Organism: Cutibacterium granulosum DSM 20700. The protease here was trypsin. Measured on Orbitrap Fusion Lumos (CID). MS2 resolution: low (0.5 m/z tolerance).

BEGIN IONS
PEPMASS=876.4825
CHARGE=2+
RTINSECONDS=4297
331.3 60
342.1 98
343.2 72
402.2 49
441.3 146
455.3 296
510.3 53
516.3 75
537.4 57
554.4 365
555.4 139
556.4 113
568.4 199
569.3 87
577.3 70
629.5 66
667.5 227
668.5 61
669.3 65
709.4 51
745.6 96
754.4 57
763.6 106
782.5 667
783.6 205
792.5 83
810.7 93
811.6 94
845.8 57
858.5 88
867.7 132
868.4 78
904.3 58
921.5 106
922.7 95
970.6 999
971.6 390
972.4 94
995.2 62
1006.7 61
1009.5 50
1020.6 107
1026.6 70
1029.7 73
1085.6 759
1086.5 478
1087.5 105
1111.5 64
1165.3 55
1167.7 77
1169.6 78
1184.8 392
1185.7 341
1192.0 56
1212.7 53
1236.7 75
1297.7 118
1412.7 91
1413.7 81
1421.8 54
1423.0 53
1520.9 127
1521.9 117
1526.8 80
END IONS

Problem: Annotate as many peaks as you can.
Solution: y9+ (970.6); y10+ (1085.6); b7+ (782.5); y10+ iso1 (1086.5); y11+ (1184.8); y9+ iso1 (971.6); y11+ iso1 (1185.7); b4+ (455.3); b6+ (667.5); b7+ iso1 (783.6); b5+ (568.4); p-H2O++ (867.7); b14+ (1520.9); y12+ (1297.7); b14+ iso1 (1521.9); y14++ (763.6); y13+ (1412.7); b5+ iso1 (569.3); y13+ iso1 (1413.7); y11-NH3+ (1167.7); b11+ (1236.7); y5+ (516.3); y6+ (629.5); b6+ iso1 (668.5); y3+ (331.3); b13+ (1421.8); y4+ (402.2)

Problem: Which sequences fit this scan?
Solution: ILIDIVDPEDLNAVGR, almost certain, 99%

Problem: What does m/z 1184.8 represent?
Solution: Peak at m/z 1184.8, assigned y11+: the last 11 residues (VDPEDLNAVGR), charge 1+.